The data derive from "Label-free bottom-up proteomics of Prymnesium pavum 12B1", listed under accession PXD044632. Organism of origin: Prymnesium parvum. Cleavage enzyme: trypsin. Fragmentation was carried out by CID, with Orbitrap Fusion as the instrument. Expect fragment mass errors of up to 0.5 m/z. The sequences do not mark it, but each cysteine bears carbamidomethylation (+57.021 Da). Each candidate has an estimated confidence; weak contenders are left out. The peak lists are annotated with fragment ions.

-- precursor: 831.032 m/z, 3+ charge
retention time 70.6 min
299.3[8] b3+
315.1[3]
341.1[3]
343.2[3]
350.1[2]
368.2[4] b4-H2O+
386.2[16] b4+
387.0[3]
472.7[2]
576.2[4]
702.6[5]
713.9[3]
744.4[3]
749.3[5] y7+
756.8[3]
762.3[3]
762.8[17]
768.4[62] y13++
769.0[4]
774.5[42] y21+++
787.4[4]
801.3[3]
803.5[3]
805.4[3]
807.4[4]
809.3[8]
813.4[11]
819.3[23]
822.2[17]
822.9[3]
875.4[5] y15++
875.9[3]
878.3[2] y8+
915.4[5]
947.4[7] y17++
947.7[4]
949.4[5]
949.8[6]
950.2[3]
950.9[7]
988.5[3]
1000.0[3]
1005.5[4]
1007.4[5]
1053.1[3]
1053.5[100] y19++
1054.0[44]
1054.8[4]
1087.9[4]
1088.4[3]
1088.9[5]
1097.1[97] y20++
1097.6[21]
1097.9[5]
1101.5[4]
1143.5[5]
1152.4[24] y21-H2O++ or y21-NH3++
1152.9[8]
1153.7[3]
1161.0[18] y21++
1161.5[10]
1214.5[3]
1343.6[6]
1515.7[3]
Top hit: AVQSPDGSTLNEHNYEGGWNGMK
Confidence: probable
PTMs: none; Formula: C105H155N31O38S; Explained intensity: 56%; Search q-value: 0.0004; Protein: Uncharacterized protein (AB1Y20_016408, A0AB34IF34); Protein positions: 812-834; Protein's organism: Prymnesium parvum; Observed mass: 2490.074 Da